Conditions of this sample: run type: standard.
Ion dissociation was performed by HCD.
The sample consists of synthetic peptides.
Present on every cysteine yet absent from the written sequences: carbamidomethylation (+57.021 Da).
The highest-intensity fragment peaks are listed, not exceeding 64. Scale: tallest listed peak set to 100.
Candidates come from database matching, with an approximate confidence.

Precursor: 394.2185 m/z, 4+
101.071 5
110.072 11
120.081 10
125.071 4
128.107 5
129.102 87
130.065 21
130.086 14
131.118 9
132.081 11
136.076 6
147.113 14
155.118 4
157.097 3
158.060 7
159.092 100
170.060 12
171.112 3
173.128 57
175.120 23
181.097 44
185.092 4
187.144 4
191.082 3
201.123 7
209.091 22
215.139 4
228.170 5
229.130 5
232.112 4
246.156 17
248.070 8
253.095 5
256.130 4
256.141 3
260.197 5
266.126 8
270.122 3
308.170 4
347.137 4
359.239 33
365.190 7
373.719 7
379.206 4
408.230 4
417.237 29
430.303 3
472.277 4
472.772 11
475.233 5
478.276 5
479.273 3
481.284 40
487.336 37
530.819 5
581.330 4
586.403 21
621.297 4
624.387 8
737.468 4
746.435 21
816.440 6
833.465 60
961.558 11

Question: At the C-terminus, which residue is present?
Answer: R, arginine.

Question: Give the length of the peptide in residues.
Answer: It contains 13 residues.

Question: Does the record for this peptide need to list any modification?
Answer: Modifications to report: none.

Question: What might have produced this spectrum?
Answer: EPWTVKSCVKIAR
ID confidence: very strong, 99%
Next best: none

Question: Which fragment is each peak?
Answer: 159.092 (immonium W), 833.465 (y7), 173.128 (int TV-CO), 481.284 (y8^2), 487.336 (y4), 359.239 (y3), 417.237 (y7^2), 175.120 (y1), 209.091 (b2-H2O), 746.435 (y6), 586.403 (y5), 246.156 (y2), 472.772 (y8-NH3^2), 961.558 (y8), 248.070 (int SC), 201.123 (int TV), 373.719 (y6^2), 816.440 (y7-NH3), 530.819 (y9^2), 228.170 (int VK), 229.130 (y2-NH3), 475.233 (int VKSC), 347.137 (int SCV), 472.277 (y8-H2O^2), 408.230 (y7-H2O^2)

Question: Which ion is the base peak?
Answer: The peak at m/z 159.092 comes from immonium W, that is, the immonium ion of tryptophan.